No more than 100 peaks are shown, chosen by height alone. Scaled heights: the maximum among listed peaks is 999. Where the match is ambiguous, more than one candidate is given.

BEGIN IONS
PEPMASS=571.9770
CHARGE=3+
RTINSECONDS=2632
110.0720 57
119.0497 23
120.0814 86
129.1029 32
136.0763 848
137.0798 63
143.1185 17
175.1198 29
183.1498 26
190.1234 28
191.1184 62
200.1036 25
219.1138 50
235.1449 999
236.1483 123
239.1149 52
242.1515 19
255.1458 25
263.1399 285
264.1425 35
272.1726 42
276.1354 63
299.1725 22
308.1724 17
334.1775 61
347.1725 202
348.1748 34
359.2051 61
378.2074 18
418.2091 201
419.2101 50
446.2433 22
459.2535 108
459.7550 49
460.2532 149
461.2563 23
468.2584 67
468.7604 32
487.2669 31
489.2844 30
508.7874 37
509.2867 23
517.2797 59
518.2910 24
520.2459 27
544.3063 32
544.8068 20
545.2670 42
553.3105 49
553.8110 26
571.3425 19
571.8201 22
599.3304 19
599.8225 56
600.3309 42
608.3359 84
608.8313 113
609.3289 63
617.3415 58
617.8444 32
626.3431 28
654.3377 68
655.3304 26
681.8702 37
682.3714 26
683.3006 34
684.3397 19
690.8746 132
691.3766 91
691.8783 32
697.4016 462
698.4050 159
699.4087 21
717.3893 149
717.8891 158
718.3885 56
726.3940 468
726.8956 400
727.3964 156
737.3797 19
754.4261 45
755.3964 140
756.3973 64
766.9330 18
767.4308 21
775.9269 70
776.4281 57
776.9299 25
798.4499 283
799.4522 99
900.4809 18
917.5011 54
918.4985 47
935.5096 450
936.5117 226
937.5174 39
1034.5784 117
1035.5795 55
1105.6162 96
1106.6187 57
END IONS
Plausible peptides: {"YVAFQAVHTPLQSPR": "99%"}
Elemental formula: C79H120N22O21
Mass error: +5.4 ppm
Bonds covered: 13 of 14
Protein's organism: Homo sapiens
Precursor neutral mass: 1712.909 Da
Fragment matches: 110.0720 -> imm H; 120.0814 -> imm F; 136.0763 -> imm Y; 137.0798 -> imm Y M+1; 175.1198 -> y1; 191.1184 -> internal-AF-CO; 200.1036 -> internal-QA; 219.1138 -> internal-AF; 235.1449 -> a2; 236.1483 -> a2 M+1; 239.1149 -> internal-HT; 242.1515 -> internal-LQ; 255.1458 -> y2-NH3; 263.1399 -> b2; 264.1425 -> b2 M+1; 272.1726 -> y2; 276.1354 -> internal-FQ; 299.1725 -> internal-QAV; 308.1724 -> internal-AVH; 334.1775 -> b3; 347.1725 -> internal-AFQ; 348.1748 -> internal-AFQ M+1; 359.2051 -> y3; 418.2091 -> internal-AFQA; 419.2101 -> internal-AFQA M+1; 446.2433 -> internal-VAFQ; 459.2535 -> y8-H2O 2+; 459.7550 -> y8-H2O 2+ M+1; 468.2584 -> y8 2+; 468.7604 -> y8 2+ M+1; 487.2669 -> y4; 508.7874 -> y9-H2O 2+; 509.2867 -> y9-H2O 2+ M+1; 544.3063 -> y10-H2O 2+; 544.8068 -> y10-H2O 2+ M+1; 553.3105 -> y10 2+; 553.8110 -> y10 2+ M+1; 608.3359 -> y11-H2O 2+; 608.8313 -> y11-NH3 2+; 609.3289 -> y11-NH3 2+ M+1; 617.3415 -> y11 2+; 617.8444 -> y11 2+ M+1; 681.8702 -> y12-H2O 2+; 682.3714 -> y12-H2O 2+ M+1; 690.8746 -> y12 2+; 691.3766 -> y12 2+ M+1; 691.8783 -> y12 2+ M+2; 697.4016 -> y6; 698.4050 -> y6 M+1; 699.4087 -> y6 M+2; 717.3893 -> y13-H2O 2+; 717.8891 -> y13-H2O 2+ M+1; 718.3885 -> y13-H2O 2+ M+2; 726.3940 -> y13 2+; 726.8956 -> y13 2+ M+1; 727.3964 -> y13 2+ M+2; 775.9269 -> y14 2+; 776.4281 -> y14 2+ M+1; 776.9299 -> y14 2+ M+2; 798.4499 -> y7; 799.4522 -> y7 M+1; 917.5011 -> y8-H2O; 918.4985 -> y8-H2O M+1; 935.5096 -> y8; 936.5117 -> y8 M+1; 937.5174 -> y8 M+2; 1034.5784 -> y9; 1035.5795 -> y9 M+1; 1105.6162 -> y10; 1106.6187 -> y10 M+1

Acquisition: Species of origin: Homo sapiens. The experiment used HCD for fragmentation.